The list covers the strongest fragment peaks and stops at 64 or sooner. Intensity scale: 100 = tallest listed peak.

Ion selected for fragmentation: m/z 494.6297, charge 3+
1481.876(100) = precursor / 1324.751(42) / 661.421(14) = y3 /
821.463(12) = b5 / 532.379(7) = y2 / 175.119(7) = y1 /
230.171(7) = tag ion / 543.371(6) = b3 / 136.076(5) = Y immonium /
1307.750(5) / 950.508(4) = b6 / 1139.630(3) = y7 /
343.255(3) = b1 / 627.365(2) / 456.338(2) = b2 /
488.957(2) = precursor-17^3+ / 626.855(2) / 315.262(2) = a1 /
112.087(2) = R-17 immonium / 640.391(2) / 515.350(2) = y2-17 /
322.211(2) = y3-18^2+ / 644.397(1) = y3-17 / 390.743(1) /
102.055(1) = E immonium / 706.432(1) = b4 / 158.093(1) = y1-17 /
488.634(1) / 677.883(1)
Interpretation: (tmt)-ILSYDEK(tmt)R (confident, 99%)
Formula: C61[13C]8H114N14[15N]2O19
Calculated mass: 1480.8655 Da
Precursor error: +1.2 ppm
Intensity explained: 77%
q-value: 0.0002
Taxon: Mus musculus
Observed mass: 1480.867 Da

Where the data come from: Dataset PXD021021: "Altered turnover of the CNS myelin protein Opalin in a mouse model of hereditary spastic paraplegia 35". The sample under study is from Mus musculus. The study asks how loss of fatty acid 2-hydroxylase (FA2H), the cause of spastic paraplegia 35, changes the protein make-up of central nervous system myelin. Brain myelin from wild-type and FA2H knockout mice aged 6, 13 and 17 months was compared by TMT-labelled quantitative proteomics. Sample conditions: material: brain myelin; mixed conditions: wild type and FA2H knockout at 6, 13 and 17 months. enzyme=trypsin. Analysis was carried out on LTQ Orbitrap Velos. Processing: isotope clusters collapsed and converted to charge 1; other peaks left as measured.